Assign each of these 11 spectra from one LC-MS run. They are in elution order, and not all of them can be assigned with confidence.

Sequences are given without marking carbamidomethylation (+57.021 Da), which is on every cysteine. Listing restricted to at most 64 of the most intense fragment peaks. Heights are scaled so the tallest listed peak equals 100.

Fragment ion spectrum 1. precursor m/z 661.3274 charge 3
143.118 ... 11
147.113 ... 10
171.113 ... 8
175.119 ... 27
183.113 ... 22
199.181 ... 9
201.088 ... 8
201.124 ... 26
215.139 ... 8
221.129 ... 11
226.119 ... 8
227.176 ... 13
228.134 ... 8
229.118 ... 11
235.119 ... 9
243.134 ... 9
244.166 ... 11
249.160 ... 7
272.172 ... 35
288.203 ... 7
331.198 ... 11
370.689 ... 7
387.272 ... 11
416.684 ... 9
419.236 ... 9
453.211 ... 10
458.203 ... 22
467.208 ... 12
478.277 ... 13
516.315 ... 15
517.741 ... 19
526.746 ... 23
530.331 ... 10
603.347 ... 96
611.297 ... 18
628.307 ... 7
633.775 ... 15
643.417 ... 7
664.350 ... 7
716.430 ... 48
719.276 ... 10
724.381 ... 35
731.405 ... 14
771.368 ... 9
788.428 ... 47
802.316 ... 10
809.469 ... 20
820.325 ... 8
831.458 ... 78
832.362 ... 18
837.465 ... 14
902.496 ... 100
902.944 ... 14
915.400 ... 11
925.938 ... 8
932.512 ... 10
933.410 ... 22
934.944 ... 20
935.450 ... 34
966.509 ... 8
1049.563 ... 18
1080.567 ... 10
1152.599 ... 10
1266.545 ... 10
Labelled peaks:
- 175.119: y1
- 201.124: a2
- 229.118: b2
- 288.203: y2
- 387.272: y3
- 416.684: b8 2+
- 458.203: b9-H2O 2+
- 467.208: b9 2+
- 516.315: y4
- 603.347: y5
- 628.307: b6
- 633.775: b12 2+
- 716.430: y6
- 831.458: y7
- 832.362: b8
- 902.496: y8
- 902.944: y17-CH4SO 2+
- 915.400: b9-H2O
- 925.938: y17-H2O 2+
- 933.410: b9
- 934.944: y17 2+
- 935.450: y17 2+ 13C
- 1049.563: y9
- 1266.545: b12
Ranking: {"IN[Deamidated]GRGEGM[Oxidation]TFADISEVIR": 0.90}
Protein's organism: Cupriavidus necator

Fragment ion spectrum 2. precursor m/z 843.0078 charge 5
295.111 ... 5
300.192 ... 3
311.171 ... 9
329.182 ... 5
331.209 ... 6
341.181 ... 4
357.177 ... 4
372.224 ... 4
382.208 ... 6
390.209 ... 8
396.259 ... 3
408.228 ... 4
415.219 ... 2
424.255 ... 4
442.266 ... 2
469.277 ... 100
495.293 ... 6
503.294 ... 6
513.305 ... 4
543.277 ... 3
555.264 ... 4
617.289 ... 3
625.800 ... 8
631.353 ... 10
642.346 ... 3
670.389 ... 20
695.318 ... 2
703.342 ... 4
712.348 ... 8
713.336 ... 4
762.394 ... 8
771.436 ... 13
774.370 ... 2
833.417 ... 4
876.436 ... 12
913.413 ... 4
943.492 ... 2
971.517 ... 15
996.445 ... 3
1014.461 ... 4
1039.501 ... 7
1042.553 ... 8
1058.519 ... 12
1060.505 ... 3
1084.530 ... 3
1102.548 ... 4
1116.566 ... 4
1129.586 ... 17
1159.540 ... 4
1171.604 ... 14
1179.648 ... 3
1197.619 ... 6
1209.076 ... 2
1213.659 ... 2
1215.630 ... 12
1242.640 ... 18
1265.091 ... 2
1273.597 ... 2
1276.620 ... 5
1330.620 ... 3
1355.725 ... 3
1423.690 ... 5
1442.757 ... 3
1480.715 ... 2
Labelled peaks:
- 300.192: b3
- 390.209: y3
- 415.219: b4
- 503.294: y4
- 543.277: b5
- 617.289: y10-NH3 2+
- 625.800: y10 2+
- 631.353: y5
- 642.346: b6
- 762.394: y6
- 876.436: y7
- 913.413: y16 2+
- 1039.501: y8
Ranking: {"SVLDQVAQTLGQHQDVSANVVGHTDSTGNPNYNMQLSQR isolated at M+2": 0.85}
Protein's organism: Cupriavidus necator

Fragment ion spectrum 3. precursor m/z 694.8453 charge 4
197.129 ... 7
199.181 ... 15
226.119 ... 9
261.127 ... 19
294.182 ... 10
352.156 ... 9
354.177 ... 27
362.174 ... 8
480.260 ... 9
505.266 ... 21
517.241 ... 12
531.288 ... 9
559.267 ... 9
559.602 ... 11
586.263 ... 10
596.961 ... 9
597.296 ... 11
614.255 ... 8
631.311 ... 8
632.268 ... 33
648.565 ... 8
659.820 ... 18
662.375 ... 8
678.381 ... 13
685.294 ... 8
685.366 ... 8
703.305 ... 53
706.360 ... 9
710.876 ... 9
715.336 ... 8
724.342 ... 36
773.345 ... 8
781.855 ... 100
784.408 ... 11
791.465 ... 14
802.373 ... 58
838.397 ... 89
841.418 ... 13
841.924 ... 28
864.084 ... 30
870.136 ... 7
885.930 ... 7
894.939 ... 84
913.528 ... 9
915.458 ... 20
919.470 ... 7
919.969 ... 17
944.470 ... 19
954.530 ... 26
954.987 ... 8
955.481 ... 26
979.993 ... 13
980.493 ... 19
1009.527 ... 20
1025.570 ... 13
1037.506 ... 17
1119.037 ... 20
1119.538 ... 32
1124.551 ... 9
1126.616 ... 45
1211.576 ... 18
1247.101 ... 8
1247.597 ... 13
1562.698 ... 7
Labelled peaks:
- 226.119: internal-PAG
- 294.182: y2
- 354.177: internal-PAGQ
- 480.260: y3
- 505.266: y7 2+
- 517.241: internal-PAGQY
- 559.267: y13 3+
- 559.602: y13 3+ 13C
- 596.961: y14 3+
- 597.296: y14 3+ 13C
- 631.311: y9 2+
- 632.268: internal-PAGQYD
- 659.820: y10 2+
- 706.360: y5
- 715.336: y11-H2O 2+
- 724.342: y11 2+
- 773.345: y12-NH3 2+
- 781.855: y12 2+
- 838.397: y13 2+
- 864.084: y22 3+
- 885.930: y14-H2O 2+
- 894.939: y14 2+
- 944.470: y15 2+
- 979.993: y16 2+
- 980.493: y16 2+ 13C
- 1009.527: y7
- 1037.506: y17 2+
- 1119.037: y18 2+
- 1119.538: y18 2+ 13C
- 1124.551: y8
- 1211.576: y20 2+
- 1247.101: y21 2+
- 1247.597: y21 2+ 13C
- 1562.698: y12
Ranking: {"AIPAGQYDAVLIDEGHDFRPEWFK isolated at M+2": 0.99}
Protein's organism: Cupriavidus necator

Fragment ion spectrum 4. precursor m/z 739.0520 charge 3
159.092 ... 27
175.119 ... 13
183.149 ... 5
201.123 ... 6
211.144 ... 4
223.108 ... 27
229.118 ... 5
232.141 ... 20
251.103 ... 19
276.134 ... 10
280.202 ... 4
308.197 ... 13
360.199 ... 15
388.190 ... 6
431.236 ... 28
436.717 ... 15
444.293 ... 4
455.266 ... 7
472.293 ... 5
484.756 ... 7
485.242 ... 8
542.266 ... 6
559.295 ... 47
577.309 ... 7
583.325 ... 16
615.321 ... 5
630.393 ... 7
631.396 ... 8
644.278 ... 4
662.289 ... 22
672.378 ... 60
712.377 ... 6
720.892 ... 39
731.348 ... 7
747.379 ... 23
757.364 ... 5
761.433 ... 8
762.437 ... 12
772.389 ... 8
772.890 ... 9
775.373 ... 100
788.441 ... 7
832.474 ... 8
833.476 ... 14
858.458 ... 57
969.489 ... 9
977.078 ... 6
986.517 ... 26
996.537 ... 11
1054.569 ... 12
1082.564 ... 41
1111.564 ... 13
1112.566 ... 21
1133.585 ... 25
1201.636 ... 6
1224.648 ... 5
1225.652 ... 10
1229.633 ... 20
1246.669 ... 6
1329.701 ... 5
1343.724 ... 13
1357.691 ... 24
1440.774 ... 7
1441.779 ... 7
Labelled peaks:
- 159.092: imm(W)
- 175.119: y1
- 183.149: internal-LP-CO
- 211.144: internal-LP
- 232.141: y2
- 276.134: internal-FQ
- 308.197: internal-LPP
- 360.199: y3
- 388.190: b6 2+
- 431.236: y4
- 436.717: b7 2+
- 455.266: internal-PPLF
- 485.242: b8 2+
- 542.266: y5-NH3
- 559.295: y5
- 583.325: internal-PPLFQ
- 615.321: b10 2+
- 644.278: b5-H2O
- 662.289: b5
- 672.378: y6
- 712.377: y12-NH3 2+
- 720.892: y12 2+
- 747.379: a6
- 757.364: b6-H2O
- 772.389: b12 2+
- 772.890: b12 2+ 13C
- 775.373: b6
- 858.458: y7
- 986.517: y8
- 1054.569: a9
- 1082.564: b9
- 1133.585: y9
- 1201.636: a10
- 1229.633: b10
- 1246.669: y10
- 1329.701: a11
- 1343.724: y11
- 1357.691: b11
- 1440.774: y12
- 1441.779: y12 13C
Ranking: {"RDAW[Dioxidation]TLPPLFQWLQAQGR": 0.85}
Protein's organism: Cupriavidus necator

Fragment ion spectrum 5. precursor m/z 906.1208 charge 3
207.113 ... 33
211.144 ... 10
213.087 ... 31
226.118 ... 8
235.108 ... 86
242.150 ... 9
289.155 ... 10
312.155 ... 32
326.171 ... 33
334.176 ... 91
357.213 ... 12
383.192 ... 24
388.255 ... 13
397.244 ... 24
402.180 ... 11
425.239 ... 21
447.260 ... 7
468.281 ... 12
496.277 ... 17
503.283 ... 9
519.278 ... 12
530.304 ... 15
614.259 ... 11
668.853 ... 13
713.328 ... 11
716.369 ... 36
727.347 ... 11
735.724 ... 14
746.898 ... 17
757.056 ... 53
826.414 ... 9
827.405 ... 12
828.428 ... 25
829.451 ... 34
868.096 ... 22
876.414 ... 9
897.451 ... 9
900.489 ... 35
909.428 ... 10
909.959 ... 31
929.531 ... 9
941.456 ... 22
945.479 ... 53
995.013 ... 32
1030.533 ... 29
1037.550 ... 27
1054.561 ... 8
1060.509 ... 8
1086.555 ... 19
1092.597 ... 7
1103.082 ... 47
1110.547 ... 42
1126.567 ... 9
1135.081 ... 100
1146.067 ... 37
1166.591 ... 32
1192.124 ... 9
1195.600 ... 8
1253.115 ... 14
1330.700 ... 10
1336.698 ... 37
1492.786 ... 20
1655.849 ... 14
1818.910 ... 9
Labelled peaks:
- 207.113: internal-AY-CO
- 211.144: b2
- 213.087: internal-PD
- 235.108: internal-AY
- 242.150: internal-AVA
- 312.155: internal-PDV
- 326.171: b3
- 334.176: internal-VAY
- 383.192: internal-PDVA
- 397.244: a4
- 402.180: internal-VACA
- 425.239: b4
- 468.281: a5
- 496.277: b5
- 519.278: y10 2+
- 530.304: y5
- 614.259: internal-PDVACA
- 668.853: y13 2+
- 716.369: y7
- 727.347: b7
- 746.898: y15 2+
- 826.414: b8
- 828.428: y16 2+
- 829.451: y8
- 868.096: y25 3+
- 897.451: b9
- 900.489: y9
- 909.959: y17 2+
- 945.479: y18 2+
- 995.013: y19 2+
- 1030.533: y20 2+
- 1037.550: y10
- 1060.509: b10
- 1110.547: y21 2+
- 1146.067: y22 2+
- 1166.591: y11
- 1195.600: y23 2+
- 1253.115: y24 2+
- 1336.698: y13
- 1492.786: y15
- 1655.849: y16
- 1818.910: y17
Ranking: {"LPDVACAVAYYGVGIEHALGEAANVR isolated at M+1": 0.99}
Protein's organism: Cupriavidus necator

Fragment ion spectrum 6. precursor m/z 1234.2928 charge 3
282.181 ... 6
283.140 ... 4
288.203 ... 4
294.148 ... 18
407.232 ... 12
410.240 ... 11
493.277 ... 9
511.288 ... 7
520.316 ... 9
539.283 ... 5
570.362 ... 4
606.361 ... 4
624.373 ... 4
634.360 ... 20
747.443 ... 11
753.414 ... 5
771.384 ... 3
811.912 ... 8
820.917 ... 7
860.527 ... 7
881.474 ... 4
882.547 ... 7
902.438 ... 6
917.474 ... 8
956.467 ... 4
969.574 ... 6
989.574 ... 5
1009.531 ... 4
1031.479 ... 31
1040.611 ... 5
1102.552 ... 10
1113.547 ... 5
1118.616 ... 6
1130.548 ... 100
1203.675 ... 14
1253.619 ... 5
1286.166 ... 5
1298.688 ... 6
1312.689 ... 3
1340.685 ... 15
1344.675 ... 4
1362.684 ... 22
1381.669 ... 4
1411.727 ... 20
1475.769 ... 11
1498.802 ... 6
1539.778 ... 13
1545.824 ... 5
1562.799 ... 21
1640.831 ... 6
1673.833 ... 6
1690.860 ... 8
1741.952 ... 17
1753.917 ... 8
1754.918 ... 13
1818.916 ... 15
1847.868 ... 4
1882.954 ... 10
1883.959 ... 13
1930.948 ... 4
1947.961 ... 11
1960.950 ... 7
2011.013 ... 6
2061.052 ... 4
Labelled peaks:
- 282.181: internal-PLA
- 294.148: y2
- 407.232: y3
- 410.240: internal-PLAQ
- 511.288: internal-PLAQT
- 520.316: y4
- 570.362: y5-CH4SO
- 624.373: internal-PLAQTI
- 634.360: y5
- 747.443: y6
- 811.912: b14-H2O 2+
- 820.917: b14 2+
- 860.527: y7
- 902.438: b7
- 989.574: y8
- 1031.479: b8
- 1102.552: a9
- 1113.547: b20 2+
- 1118.616: y9
- 1130.548: b9
- 1286.166: y23 2+
- 1298.688: y11-CH4SO
- 1312.689: a11
- 1340.685: b11
- 1344.675: y11-H2O
- 1362.684: y11
- 1411.727: b12
- 1475.769: y12
- 1498.802: y13-CH4SO
- 1539.778: b13
- 1562.799: y13
- 1640.831: b14
- 1673.833: y14-NH3
- 1690.860: y14
- 1753.917: b15
- 1754.918: y16-CH4SO
- 1818.916: y16
- 1882.954: b16
- 1883.959: y17-CH4SO
- 1930.948: y17-NH3
- 1947.961: y17
- 2011.013: b18
- 2061.052: y18
Ranking: {"LREDW[Dioxidation]GLEVPLAQTIEGAQSIEDEELLNLIM[Oxidation]K": 0.80}

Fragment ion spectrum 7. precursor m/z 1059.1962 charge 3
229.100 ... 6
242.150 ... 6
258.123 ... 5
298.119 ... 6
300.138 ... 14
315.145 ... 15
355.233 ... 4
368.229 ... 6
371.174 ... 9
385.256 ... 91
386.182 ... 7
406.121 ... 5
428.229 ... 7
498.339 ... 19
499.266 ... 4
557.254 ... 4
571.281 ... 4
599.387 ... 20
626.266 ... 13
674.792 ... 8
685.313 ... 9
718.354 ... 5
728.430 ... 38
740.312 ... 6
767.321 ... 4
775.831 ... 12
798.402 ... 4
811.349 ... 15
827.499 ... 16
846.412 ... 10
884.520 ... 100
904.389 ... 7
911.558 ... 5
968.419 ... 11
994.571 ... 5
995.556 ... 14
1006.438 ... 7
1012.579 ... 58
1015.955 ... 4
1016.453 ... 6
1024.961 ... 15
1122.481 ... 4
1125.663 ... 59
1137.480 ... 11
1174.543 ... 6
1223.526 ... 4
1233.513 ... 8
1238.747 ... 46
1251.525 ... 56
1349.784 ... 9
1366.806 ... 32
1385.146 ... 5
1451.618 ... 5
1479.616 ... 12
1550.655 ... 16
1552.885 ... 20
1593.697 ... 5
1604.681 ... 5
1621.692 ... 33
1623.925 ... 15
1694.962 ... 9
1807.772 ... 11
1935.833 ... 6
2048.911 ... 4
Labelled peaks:
- 229.100: internal-PM
- 242.150: internal-QL
- 258.123: internal-AW
- 300.138: internal-PMA
- 315.145: internal-WQ
- 355.233: internal-QLL
- 368.229: y3-NH3
- 371.174: internal-PMAA
- 385.256: y3
- 386.182: internal-AWQ
- 406.121: internal-CMN
- 428.229: internal-WQL
- 498.339: y4
- 499.266: internal-AWQL
- 557.254: internal-PMAAW
- 571.281: b5
- 599.387: y5
- 626.266: b11 2+
- 674.792: b12 2+
- 685.313: internal-PMAAWQ
- 718.354: b6
- 728.430: y6
- 740.312: b13 2+
- 767.321: b14-NH3 2+
- 775.831: b14 2+
- 811.349: b15 2+
- 827.499: y7
- 846.412: b8
- 884.520: y8
- 904.389: b16 2+
- 968.419: b17 2+
- 994.571: y9-H2O
- 995.556: y9-NH3
- 1006.438: b9
- 1012.579: y9
- 1015.955: b18-H2O 2+
- 1016.453: b18-NH3 2+
- 1024.961: b18 2+
- 1125.663: y10
- 1137.480: b10
- 1223.526: a11
- 1233.513: b11-H2O
- 1238.747: y11
- 1251.525: b11
- 1349.784: y12-NH3
- 1366.806: y12
- 1451.618: a13
- 1479.616: b13
- 1550.655: b14
- 1552.885: y13
- 1593.697: a15
- 1621.692: b15
- 1623.925: y14
- 1694.962: y15
- 1807.772: b16
- 1935.833: b17
- 2048.911: b18
Ranking: {"EGLRDFGACMNPMAAWQLLQGVETLPLR isolated at M+2": 0.99}
Protein's organism: Cupriavidus necator

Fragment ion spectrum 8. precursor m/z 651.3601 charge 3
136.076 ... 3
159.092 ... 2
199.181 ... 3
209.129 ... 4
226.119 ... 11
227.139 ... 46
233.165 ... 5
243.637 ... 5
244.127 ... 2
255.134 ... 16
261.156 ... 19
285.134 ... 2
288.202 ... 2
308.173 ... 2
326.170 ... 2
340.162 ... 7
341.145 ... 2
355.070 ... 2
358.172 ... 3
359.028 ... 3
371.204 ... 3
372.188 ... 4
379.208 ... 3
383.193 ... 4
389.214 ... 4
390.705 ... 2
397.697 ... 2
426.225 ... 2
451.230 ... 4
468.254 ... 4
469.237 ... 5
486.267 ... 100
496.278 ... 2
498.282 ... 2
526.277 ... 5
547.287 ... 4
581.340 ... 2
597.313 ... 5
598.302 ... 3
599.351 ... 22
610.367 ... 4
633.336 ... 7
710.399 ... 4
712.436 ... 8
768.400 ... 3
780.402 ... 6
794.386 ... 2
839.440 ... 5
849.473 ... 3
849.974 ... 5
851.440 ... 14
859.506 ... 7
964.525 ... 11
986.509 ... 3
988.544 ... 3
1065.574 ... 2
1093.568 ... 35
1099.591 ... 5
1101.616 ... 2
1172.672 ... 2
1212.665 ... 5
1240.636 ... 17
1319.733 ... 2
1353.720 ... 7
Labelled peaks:
- 226.119: internal-PQ
- 227.139: a2
- 243.637: y4 2+
- 244.127: y2-NH3
- 255.134: b2
- 261.156: y2
- 285.134: internal-HF
- 308.173: internal-GIH
- 326.170: b3
- 340.162: internal-PQN
- 371.204: y3-H2O
- 372.188: y3-NH3
- 379.208: internal-AGIH
- 383.193: b4
- 389.214: y3
- 390.705: b7 2+
- 426.225: b8 2+
- 468.254: y4-H2O
- 469.237: y4-NH3
- 486.267: y4
- 496.278: b5
- 547.287: b10 2+
- 599.351: y5
- 633.336: b6
- 712.436: y6
- 780.402: b7
- 849.473: y15 2+
- 849.974: y15 2+ 13C
- 851.440: b8
- 859.506: y7
- 964.525: b9
- 988.544: y8
- 1065.574: a10
- 1093.568: b10
- 1172.672: y10
- 1240.636: b11
- 1319.733: y11
- 1353.720: b12
Ranking: {"[Delta:H(2)C(2)]-DLAGIHFALEFLIPQNK": 0.85}
Protein's organism: Cupriavidus necator

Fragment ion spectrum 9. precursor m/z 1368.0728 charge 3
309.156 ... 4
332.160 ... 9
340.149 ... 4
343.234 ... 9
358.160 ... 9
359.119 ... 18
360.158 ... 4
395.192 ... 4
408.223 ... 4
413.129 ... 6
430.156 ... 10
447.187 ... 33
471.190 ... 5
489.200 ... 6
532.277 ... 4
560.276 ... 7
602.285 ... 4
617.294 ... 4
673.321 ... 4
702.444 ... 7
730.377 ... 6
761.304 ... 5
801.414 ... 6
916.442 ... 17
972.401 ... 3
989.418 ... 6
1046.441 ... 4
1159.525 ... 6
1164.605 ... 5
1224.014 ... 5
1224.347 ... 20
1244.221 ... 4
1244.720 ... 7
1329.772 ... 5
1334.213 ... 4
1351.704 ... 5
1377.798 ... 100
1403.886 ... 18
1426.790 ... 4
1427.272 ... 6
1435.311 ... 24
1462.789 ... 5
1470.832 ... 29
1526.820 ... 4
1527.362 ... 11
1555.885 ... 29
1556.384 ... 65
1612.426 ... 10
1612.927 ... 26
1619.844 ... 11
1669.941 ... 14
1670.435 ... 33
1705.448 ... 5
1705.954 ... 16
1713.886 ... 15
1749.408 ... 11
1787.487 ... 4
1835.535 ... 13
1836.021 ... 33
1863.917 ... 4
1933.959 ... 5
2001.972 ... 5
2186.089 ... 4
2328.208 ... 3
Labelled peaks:
- 332.160: internal-APY
- 359.119: b3
- 413.129: b4-NH3
- 430.156: b4
- 447.187: internal-PYAD
- 617.294: internal-PYADLG
- 702.444: y12 2+
- 761.304: b7
- 972.401: b9-NH3
- 989.418: b9
- 1046.441: b10
- 1159.525: b11
- 1244.221: y23 2+
- 1244.720: y23 2+ 13C
- 1377.798: y26 2+
- 1403.886: y12
- 1426.790: y27-NH3 2+
- 1435.311: y27 2+
- 1470.832: y28 2+
- 1527.362: y29 2+
- 1555.885: y30 2+
- 1556.384: y30 2+ 13C
- 1612.426: y31 2+
- 1612.927: y31 2+ 13C
- 1669.941: y32 2+
- 1670.435: y32 2+ 13C
- 1705.448: y33 2+
- 1705.954: y33 2+ 13C
- 1835.535: y35 2+
- 1836.021: y35 2+ 13C
Ranking: {"DNEAPYADLGLADPGLTEAELLAAVADNPILLQRPVVVR isolated at M+3": 0.90}
Protein's organism: Cupriavidus necator

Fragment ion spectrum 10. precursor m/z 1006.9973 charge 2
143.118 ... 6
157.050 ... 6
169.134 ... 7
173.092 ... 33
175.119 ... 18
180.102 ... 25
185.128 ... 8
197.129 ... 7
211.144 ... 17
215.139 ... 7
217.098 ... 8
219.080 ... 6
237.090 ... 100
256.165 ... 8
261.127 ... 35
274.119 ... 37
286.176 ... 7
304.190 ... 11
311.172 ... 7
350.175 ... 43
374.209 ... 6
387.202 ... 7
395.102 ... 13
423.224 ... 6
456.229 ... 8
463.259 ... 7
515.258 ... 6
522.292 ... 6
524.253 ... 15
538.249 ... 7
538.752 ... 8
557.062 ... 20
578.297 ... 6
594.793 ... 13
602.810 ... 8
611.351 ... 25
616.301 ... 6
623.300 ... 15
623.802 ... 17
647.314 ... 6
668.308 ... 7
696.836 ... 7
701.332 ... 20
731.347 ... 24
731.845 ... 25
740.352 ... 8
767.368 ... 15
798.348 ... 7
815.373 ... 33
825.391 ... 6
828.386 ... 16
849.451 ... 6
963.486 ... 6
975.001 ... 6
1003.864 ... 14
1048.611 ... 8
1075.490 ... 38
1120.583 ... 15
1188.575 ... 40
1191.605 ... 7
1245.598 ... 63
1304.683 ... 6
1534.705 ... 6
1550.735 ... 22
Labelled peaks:
- 173.092: y2-CH4SO
- 219.080: y2-H2O
- 237.090: y2
- 286.176: y3-CH4SO
- 350.175: y3
- 374.209: internal-PYL
- 423.224: internal-PDPL
- 456.229: internal-PLMN
- 463.259: y4
- 578.297: internal-PYLGF
- 668.308: internal-PDPLMN
- 701.332: b6
- 798.348: b7-NH3
- 815.373: b7
- 975.001: p-CH4SO 2+
- 1075.490: b9
- 1188.575: b10
- 1245.598: b11
- 1550.735: b14
Ranking: {"FPDPLMNPYLGFSALLM[Oxidation]A": 0.90}
Protein's organism: Cupriavidus necator

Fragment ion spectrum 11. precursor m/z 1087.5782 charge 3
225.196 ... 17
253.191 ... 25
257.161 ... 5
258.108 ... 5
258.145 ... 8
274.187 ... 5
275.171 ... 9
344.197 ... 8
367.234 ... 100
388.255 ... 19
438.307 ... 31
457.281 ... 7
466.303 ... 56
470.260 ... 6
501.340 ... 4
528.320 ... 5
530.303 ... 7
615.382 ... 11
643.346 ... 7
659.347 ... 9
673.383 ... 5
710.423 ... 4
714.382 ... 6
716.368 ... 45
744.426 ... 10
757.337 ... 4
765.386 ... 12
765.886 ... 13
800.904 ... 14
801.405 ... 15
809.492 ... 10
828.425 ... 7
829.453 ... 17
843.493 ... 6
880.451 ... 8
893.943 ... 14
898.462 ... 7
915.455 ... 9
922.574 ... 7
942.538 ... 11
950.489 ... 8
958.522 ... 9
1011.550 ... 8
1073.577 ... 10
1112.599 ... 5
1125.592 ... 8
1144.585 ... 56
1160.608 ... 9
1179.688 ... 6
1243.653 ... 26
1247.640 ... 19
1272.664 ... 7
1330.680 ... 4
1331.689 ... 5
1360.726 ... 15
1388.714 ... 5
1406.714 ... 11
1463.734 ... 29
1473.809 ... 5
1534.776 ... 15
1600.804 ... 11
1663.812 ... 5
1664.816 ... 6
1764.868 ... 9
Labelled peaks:
- 257.161: y2-NH3
- 274.187: y2
- 470.260: b5
- 530.303: y4
- 659.347: y5
- 716.368: y6
- 828.425: b8
- 829.453: y7
- 915.455: b9
- 942.538: y8
- 1073.577: y9
- 1125.592: b11
- 1160.608: y10
- 1247.640: y11
- 1272.664: b12
- 1360.726: y12
- 1473.809: y13
- 1600.804: b15
Ranking: {"TPALSPNFSPLFQEAWLLSSMLLGEQQVR isolated at M+1": 0.90}
Protein's organism: Cupriavidus necator

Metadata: The biological source of the sample is Cupriavidus necator H16. Experimental condition: strain: H16 (DSM 428); genome: GCA_000009285.2; material: whole cells; setting: chemostat steady state; medium: minimal medium, ammonium limitation (fructose carbon source); dilution rate: 0.25 per hour. Cleavage enzyme: trypsin. MS2 spectra: HCD, acquired on Q Exactive HF.